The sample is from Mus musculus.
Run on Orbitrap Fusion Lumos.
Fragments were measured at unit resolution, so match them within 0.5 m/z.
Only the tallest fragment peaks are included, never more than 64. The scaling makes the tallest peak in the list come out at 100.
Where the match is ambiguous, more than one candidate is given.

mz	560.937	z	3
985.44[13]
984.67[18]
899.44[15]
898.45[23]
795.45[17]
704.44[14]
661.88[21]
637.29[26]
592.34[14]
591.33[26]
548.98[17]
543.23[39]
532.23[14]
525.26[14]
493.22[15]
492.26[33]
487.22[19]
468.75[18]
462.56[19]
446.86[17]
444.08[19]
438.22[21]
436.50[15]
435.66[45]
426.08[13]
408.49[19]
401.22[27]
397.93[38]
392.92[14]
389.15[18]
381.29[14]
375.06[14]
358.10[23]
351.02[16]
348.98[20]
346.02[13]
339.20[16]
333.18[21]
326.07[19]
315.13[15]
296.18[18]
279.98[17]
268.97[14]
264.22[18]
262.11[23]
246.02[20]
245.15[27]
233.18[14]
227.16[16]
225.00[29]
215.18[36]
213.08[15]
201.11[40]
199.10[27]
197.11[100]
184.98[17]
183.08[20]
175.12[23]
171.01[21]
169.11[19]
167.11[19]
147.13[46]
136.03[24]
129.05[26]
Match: ELEDLLS[Phospho]PLEESVK (99%)
PTMs: phosphorylation on S7
Elemental formula: C70H118N15O30P
Calculated mass: 1679.7907 Da
Intensity explained: 21%
Protein: Nuclear pore glycoprotein p62 (Nup62, Q63850)
Taxon: Mus musculus
Precursor neutral mass: 1679.789 Da
Fragment annotation: 147.13 (y1 +K); 333.18 (y3 +SV); 591.33 (y5 +EE); 704.44 (y6 +L); 401.22 (y7^2+ +P); 487.22 (b4); 435.66 (y8-H3PO4^2+); 492.26 (y9-H3PO4^2+); 548.98 (y10-H3PO4^2+); 215.18 (a2); 592.34 (y5 iso1)